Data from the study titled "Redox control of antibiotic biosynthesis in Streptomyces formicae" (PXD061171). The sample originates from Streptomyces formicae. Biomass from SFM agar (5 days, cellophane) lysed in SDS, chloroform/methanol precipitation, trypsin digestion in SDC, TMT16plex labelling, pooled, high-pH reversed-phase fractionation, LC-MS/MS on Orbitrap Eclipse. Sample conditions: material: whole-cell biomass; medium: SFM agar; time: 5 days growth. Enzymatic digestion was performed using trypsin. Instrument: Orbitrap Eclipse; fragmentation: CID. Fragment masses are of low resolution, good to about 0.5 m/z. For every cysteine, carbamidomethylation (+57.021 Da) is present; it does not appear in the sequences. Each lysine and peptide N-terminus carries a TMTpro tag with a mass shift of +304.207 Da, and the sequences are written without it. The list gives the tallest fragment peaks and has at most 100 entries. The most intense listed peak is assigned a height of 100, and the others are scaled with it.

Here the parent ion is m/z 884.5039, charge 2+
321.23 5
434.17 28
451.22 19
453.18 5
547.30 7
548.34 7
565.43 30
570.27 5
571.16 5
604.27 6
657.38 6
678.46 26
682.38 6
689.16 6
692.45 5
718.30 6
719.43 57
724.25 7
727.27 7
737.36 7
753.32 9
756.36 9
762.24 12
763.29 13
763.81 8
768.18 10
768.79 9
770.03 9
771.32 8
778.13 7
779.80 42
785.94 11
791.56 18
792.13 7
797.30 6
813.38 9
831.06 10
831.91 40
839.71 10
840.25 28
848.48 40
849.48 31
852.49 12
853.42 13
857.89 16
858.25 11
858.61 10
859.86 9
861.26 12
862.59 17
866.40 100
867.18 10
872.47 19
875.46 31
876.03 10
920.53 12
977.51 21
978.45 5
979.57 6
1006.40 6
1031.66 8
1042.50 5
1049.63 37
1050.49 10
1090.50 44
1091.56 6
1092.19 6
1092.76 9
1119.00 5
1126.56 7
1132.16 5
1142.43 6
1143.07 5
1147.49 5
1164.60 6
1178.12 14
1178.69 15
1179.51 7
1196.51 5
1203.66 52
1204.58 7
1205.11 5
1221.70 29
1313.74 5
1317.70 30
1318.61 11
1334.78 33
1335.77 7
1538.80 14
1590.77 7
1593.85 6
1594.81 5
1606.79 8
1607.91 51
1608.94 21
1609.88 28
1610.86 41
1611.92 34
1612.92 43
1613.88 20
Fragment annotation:
y1+ +K	451.22
y2+ +N	565.43
y3+ +L	678.46
y4+ +L	791.56
y5+ +E	920.53
y6+ +E	1049.63
y7+ +D	1164.60
y8+ +G	1221.70
y9+ +L	1334.78
b1+ +E	434.17
b3+ +LG	604.27
b4+ +D	719.43
b5+ +E	848.48
b6+ +E	977.51
b7+ +L	1090.50
b8+ +L	1203.66
b9+ +N	1317.70
y2-NH3+	548.34
y6-H2O+	1031.66
precursor-H2O++	875.46
b6+ isotope	978.45
y6+ isotope	1050.49
b7+ isotope	1091.56
b9+ isotope	1318.61
y9+ isotope	1335.77
Best match: ELGDEELLNK (confidence 0.99)
Share of listed intensity explained: 36%
Cleavages seen: 9 of 9
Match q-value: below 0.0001
Organism: Streptomyces formicae
Stretches of unproven order: none